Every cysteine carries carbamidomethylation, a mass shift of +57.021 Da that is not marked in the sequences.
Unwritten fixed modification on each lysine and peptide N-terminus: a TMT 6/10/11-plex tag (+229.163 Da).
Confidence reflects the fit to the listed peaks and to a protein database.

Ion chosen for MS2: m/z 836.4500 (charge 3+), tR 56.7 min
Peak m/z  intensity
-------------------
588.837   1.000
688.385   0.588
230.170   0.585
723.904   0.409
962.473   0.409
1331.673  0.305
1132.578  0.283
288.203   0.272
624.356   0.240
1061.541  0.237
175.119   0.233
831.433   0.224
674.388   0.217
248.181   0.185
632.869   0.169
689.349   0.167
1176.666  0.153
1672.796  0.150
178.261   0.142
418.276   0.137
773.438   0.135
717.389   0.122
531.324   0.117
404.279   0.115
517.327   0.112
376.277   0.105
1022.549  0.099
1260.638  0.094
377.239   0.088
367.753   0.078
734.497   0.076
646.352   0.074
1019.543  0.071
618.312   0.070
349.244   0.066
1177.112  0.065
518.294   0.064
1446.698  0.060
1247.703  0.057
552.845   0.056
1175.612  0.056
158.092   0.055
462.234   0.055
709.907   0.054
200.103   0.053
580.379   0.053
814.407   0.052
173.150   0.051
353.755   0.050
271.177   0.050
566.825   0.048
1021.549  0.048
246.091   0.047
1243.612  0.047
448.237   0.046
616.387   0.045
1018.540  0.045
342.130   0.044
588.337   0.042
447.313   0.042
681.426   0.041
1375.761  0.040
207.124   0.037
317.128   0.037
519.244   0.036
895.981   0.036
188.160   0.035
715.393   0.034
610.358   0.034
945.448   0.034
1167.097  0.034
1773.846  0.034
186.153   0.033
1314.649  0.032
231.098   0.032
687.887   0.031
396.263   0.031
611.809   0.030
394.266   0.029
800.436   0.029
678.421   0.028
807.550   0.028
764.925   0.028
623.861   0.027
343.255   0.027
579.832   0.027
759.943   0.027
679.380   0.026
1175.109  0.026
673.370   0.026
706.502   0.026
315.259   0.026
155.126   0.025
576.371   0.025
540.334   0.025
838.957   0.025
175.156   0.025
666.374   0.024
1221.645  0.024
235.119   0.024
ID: FKTPEDAQAVMNAQTEIR
Reliability: 99%
Close rivals: none
Formula: C103[13C]8H181N27[15N]2O34S
Calculated mass: 2506.3256 Da
Mass error: +1.0 ppm
Bond coverage: 15 of 17
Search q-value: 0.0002
Neutral mass: 2506.328 Da
Fragment matches:
y1-NH3: 158.09
y1: 175.12
int. AQ: 200.10
whole tag: 230.17
int. TE: 231.10
int. MN: 246.09
y2-NH3: 271.18
y2: 288.20
int. MNA: 317.13
int. PED: 342.13
a1: 349.24
b2++: 367.75
b1: 377.24
b3++: 418.28
y4: 518.29
b5++: 531.32
b6-H2O++: 579.83
b6++: 588.84
b7++: 624.36
y5: 646.35
b8-H2O++: 679.38
b8++: 688.39
a2: 706.50
b9-NH3++: 715.39
y6: 717.39
b9++: 723.90
b2: 734.50
b10-NH3++: 764.93
b10++: 773.44
a3: 807.55
y7-NH3: 814.41
y7: 831.43
b11++: 838.96
b12++: 895.98
y8-NH3: 945.45
y8: 962.47
y9: 1061.54
y10: 1132.58
b6: 1176.67
y11-NH3: 1243.61
b7: 1247.70
y11: 1260.64
y12-NH3: 1314.65
y12: 1331.67
b8: 1375.76
y13: 1446.70
y15: 1672.80
y16: 1773.85

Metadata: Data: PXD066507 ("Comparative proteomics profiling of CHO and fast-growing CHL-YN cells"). This one is from Cricetulus griseus. Experimental condition: tmt channels: CHO-K1-IgG cells, CHL-YN-IgG cells, lung tissue (triplicates); fraction: 12. Protease: trypsin. Acquisition details: instrument Orbitrap Fusion Lumos, fragmentation HCD.